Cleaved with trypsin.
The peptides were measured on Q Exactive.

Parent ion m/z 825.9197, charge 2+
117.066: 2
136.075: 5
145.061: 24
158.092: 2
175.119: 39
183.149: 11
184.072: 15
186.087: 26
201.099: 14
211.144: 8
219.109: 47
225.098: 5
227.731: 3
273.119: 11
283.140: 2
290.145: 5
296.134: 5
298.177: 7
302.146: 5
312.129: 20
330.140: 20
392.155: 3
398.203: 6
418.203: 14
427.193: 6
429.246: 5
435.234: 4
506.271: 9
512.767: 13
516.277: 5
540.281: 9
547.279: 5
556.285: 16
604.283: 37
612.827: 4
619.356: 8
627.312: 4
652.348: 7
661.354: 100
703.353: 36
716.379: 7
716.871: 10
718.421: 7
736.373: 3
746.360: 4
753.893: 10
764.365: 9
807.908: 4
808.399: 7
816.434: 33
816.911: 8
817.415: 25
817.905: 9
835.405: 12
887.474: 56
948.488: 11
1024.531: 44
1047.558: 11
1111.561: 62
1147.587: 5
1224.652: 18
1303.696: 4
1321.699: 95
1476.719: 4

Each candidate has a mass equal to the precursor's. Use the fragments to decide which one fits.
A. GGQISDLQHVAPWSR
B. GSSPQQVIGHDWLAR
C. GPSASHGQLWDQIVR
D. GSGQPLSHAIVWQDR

D = GSGQPLSHAIVWQDR.

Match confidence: 99%
Peaks accounted for:
ion	m/z
y11^2	661.354
y11	1321.699
y9	1111.561
y7	887.474
y8	1024.531
y1	175.119
y4	604.283
y5	703.353
y6	816.434
internal GQ	186.087
prec-17^2	817.415
b2	145.061
b4	330.140
b4-18	312.129
y10	1224.652
y9^2	556.285
b3-18	184.072
y3	418.203
y8^2	512.767
b9	835.405
b11	1047.558
y2-17	273.119
internal PL-28	183.149
b10	948.488
y12-17^2	716.871
y13^2	753.893
internal PLSHA	506.271
b8	764.365
b6	540.281
prec-18^2	816.911
internal PL	211.144
internal PLSHAI	619.356
y12-18^2	716.379
internal PLS	298.177
y11-18^2	652.348
b5	427.193
internal SH	225.098
internal SHA	296.134
y9-18^2	547.279
y2	290.145
a4	302.146
y7-18^2	435.234
b14	1476.719
b8-18	746.360
y11-18	1303.696
y10^2	612.827
b7	627.312
a8	736.373
a2	117.066
y1-17	158.092
internal GQP	283.140